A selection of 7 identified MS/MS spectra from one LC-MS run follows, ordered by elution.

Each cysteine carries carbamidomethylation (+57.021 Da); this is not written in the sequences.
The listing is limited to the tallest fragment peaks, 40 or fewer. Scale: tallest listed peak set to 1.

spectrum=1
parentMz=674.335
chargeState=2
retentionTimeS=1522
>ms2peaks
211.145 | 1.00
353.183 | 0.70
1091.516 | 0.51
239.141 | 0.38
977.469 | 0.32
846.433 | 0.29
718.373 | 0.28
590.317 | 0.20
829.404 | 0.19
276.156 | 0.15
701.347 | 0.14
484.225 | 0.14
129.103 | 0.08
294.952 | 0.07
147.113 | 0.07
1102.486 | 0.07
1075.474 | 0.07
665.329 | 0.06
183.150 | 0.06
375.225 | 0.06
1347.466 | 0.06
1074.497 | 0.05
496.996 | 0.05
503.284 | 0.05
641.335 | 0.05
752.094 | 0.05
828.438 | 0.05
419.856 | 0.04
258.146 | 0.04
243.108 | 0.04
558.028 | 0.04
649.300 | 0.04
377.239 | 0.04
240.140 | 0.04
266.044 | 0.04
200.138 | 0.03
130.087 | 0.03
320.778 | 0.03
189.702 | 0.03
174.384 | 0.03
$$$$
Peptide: [+42.0106]-TINMQQSQVEK (prob. 99%)
Assigned peaks:
y1-H2O	129.103
y1-NH3	130.087
y1	147.113
b2-H2O	239.141
y2-H2O	258.146
y2	276.156
b3-H2O	353.183
y3	375.225
b4-H2O	484.225
y4	503.284
y5	590.317
p-H2O^2+	665.329
y6-NH3	701.347
y6	718.373
y7-NH3	829.404
y7	846.433
y8	977.469
y9-NH3	1074.497
y9	1091.516

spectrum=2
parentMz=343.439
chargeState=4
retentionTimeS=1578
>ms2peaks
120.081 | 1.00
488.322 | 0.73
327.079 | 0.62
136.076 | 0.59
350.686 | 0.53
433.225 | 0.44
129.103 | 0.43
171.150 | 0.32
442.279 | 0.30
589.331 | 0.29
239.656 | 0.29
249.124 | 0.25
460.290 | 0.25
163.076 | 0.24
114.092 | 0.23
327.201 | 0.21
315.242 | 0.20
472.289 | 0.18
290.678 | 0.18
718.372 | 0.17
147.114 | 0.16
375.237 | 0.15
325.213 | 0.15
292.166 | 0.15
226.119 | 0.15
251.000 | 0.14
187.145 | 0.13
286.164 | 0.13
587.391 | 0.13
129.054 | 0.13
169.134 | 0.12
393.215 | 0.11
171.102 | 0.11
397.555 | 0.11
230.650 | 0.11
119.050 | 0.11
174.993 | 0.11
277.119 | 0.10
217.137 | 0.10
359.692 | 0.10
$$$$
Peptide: YKTLFEEANKK (prob. 99%)
Assigned peaks:
immonium F	120.081
y1-H2O	129.103
immonium Y	136.076
y1	147.114
y4^2+	230.650
internal-FE-CO	249.124
internal-FE	277.119
y5-H2O^2+	286.164
b2	292.166
y6-H2O^2+	350.686
y6^2+	359.692
b3	393.215
y7^2+	433.225
y4-H2O	442.279
y4	460.290
y5	589.331
y6	718.372

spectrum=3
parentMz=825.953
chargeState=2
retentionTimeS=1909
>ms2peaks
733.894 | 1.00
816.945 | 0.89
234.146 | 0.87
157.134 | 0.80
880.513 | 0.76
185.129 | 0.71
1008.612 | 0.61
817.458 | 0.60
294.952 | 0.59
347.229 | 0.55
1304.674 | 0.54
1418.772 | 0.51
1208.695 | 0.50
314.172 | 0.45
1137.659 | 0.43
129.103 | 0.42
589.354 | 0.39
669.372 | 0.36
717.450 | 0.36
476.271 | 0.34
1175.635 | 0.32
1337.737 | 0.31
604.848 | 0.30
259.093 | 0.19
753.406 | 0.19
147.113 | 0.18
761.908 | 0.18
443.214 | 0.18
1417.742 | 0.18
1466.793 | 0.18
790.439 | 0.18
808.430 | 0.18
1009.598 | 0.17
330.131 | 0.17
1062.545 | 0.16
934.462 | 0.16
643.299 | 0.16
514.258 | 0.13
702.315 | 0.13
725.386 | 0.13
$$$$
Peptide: ALEEAEKYKLELSK (prob. 99%)
Assigned peaks:
y1-H2O	129.103
y1	147.113
a2	157.134
b2	185.129
y2	234.146
internal-EE	259.093
b3	314.172
internal-EEA	330.131
y3	347.229
b4	443.214
y4	476.271
b5	514.258
y5	589.354
y10^2+	604.848
b6	643.299
y11^2+	669.372
y6	717.450
y12-NH3^2+	725.386
y12^2+	733.894
y13^2+	790.439
p-H2O^2+	816.945
y7	880.513
b8	934.462
y8	1008.612
b9	1062.545
y9	1137.659
b10	1175.635
y10	1208.695
b11	1304.674
y11	1337.737
b12	1417.742
y12	1466.793

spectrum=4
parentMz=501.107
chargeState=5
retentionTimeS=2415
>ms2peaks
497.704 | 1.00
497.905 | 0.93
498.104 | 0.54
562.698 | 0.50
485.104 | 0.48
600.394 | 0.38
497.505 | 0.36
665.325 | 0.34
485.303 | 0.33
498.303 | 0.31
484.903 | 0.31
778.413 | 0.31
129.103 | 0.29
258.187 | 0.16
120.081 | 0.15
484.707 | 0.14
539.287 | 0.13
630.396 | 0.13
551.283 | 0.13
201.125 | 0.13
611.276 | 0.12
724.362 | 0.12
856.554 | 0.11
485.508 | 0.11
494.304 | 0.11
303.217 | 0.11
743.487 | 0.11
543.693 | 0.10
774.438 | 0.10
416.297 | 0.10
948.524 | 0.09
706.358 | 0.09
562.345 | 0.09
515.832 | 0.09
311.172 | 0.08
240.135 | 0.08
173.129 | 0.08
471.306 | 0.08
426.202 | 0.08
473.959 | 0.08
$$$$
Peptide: QKGELM[+15.9949]IGFKKQLKLIDVLKR (prob. 90%)
Assigned peaks:
immonium F	120.081
b2-NH3	240.135
y4^2+	258.187
y2	303.217
y3	416.297
b4-NH3	426.202
p-H2O^5+	497.505
p-NH3^5+	497.704
p-NH3^5+ 13C	497.905
p-NH3^5+ 13C2	498.104
p-NH3^5+ 13C3	498.303
b5-NH3	539.287
y13^3+	543.693
y14^3+	562.698
y15^3+	600.394
y5	630.396
y6	743.487
y7	856.554

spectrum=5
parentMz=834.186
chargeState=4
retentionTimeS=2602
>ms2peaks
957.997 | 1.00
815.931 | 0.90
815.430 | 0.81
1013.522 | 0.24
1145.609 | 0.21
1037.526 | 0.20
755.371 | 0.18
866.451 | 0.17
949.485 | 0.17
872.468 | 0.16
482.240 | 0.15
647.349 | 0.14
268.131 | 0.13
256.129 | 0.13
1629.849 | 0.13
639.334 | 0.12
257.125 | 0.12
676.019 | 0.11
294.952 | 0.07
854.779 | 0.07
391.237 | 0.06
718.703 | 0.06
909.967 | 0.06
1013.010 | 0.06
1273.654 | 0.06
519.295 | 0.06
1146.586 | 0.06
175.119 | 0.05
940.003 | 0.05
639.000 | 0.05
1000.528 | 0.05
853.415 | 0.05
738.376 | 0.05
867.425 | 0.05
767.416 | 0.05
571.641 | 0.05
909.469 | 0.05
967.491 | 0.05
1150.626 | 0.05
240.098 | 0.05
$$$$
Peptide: SSVPGTPFPPPVQQPSTPGPDLLALEEEYKR (prob. 90%)
Assigned peaks:
y1	175.119
b3-H2O	256.129
internal-QQ	257.125
internal-PPPV	391.237
internal-PPPVQ	519.295
y17^3+	639.000
y17^3+ 13C	639.334
internal-PPPVQQ	647.349
b8-H2O	755.371
y14^2+	815.430
y14^2+ 13C	815.931
y6	853.415
y16^2+	909.469
y16^2+ 13C	909.967
b10-H2O	949.485
y17^2+	957.997
b10	967.491
y18-H2O^2+	1013.010
y18-NH3^2+	1013.522
y8	1037.526
b12-H2O	1145.609
y9	1150.626
b13-H2O	1273.654
y14	1629.849

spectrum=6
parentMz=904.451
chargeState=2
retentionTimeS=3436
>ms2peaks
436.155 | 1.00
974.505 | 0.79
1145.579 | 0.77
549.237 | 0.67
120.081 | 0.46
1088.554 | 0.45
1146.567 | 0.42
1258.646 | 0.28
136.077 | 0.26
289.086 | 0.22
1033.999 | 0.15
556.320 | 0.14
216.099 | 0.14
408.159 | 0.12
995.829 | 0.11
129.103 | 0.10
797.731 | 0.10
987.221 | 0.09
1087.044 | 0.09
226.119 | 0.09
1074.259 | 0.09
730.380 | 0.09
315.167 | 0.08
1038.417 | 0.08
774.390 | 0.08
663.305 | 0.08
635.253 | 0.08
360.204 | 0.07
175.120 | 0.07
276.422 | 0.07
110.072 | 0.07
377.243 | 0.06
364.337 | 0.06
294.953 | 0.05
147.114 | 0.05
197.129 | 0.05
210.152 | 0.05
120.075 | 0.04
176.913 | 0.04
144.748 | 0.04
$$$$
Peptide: [+43.0058]-MDFLLGNPFSSPVGQR (prob. 90%)
Assigned peaks:
immonium F	120.081
y1	175.120
internal-PV	197.129
y3	360.204
y5	556.320
b5	663.305
y7	730.380
y9	974.505
y10	1088.554
y11	1145.579
y12	1258.646

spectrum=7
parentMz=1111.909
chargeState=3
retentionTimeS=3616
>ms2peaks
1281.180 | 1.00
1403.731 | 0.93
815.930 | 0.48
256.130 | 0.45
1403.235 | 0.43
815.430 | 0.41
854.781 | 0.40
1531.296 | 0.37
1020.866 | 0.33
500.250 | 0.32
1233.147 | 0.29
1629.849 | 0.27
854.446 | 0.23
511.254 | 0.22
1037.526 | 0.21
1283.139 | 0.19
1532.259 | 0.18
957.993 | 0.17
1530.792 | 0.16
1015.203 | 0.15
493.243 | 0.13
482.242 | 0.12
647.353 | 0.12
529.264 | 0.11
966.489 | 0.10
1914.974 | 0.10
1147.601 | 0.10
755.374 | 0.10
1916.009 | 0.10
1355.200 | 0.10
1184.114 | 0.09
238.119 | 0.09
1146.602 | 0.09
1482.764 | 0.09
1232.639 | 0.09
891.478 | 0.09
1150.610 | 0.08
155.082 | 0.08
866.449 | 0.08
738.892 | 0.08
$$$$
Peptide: SSVPGTPFPPPVQQPSTPGPDLLALEEEYKR (prob. 90%)
Assigned peaks:
internal-PG	155.082
b3-H2O	256.130
internal-PGTPF	500.250
b6-H2O	511.254
b6	529.264
internal-PPPVQQ	647.353
b8-H2O	755.374
y14^2+	815.430
y14^2+ 13C	815.930
y17^2+	957.993
y7	966.489
y28^3+	1020.866
y8	1037.526
y9	1150.610
y21^2+	1184.114
y22^2+	1232.639
y23^2+	1281.180
y25^2+	1403.235
y25^2+ 13C	1403.731
y28^2+	1530.792
y28^2+ 13C	1531.296
y14	1629.849
y17	1914.974

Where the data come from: Sample origin: Homo sapiens. The proteins were cleaved with trypsin. For these spectra the fragmentation method was HCD.